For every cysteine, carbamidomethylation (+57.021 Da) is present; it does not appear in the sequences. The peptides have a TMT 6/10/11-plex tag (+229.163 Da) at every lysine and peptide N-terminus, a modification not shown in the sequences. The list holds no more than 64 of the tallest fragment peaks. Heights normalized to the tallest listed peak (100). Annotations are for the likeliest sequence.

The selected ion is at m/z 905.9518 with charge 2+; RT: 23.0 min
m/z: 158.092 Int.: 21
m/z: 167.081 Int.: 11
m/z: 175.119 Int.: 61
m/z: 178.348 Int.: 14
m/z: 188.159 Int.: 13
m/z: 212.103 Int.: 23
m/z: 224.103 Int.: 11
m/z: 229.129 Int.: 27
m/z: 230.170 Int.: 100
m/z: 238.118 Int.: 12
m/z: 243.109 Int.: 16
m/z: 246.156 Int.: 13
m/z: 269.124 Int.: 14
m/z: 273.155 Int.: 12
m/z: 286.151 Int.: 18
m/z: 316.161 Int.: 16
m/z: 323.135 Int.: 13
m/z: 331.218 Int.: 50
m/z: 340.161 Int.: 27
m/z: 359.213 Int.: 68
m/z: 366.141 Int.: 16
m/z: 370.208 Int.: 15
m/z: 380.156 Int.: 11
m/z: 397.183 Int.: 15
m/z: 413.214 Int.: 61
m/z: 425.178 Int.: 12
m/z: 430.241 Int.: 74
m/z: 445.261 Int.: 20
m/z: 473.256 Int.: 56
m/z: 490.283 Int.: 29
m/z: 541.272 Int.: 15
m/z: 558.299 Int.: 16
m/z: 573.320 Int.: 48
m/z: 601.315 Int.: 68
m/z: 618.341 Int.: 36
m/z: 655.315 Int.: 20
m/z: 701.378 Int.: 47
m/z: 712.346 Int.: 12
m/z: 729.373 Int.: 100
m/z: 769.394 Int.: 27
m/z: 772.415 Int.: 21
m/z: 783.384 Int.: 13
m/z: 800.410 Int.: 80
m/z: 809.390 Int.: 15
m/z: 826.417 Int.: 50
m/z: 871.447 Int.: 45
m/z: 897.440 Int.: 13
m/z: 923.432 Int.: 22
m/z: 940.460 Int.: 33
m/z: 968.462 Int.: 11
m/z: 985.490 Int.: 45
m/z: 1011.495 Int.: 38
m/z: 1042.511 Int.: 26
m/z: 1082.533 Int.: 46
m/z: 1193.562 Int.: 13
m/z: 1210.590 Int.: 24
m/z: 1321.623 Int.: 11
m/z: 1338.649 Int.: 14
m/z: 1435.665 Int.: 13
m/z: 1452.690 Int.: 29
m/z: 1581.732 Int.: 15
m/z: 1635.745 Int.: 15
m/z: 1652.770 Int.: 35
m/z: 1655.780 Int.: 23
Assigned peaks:
y1-NH3	158.09
y1	175.12
internal PN	212.10
y2-NH3	229.13
tag ion	230.17
internal NQ	243.11
y2	246.16
internal NGP	269.12
y3-NH3	316.16
a1	331.22
internal PNQ	340.16
b1	359.21
internal GPNQ	397.18
y4-NH3	413.21
y4	430.24
a2	445.26
b2	473.26
y5-NH3	541.27
y5	558.30
a3	573.32
b3	601.32
y6-NH3	655.32
a4	701.38
b4-NH3	712.35
b4	729.37
y7	769.39
a5	772.42
b5-NH3	783.38
b5	800.41
y8-NH3	809.39
y8	826.42
b6	871.45
parent-NH3²⁺	897.44
y9-NH3	923.43
y9	940.46
b7-NH3	968.46
b7	985.49
y10	1011.50
b8	1042.51
y11	1082.53
y12-NH3	1193.56
y12	1210.59
y13-NH3	1321.62
y13	1338.65
y14-NH3	1435.67
y14	1452.69
Possible peptides:
1. ENQQAANGPNQPSAR - 99%
Theoretical neutral mass: 1809.8921 Da; Share of listed intensity explained: 84%; Cleavages seen: 12 of 14; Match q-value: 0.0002; Observed mass: 1809.889 Da; Order not shown by the fragments: P9-N10, P12-S13

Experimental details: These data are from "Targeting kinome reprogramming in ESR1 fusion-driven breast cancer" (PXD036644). Species in the dataset: Homo sapiens and Mus musculus. Proteins were subjected to digestion with trypsin. Run on LTQ Orbitrap, fragmented with HCD.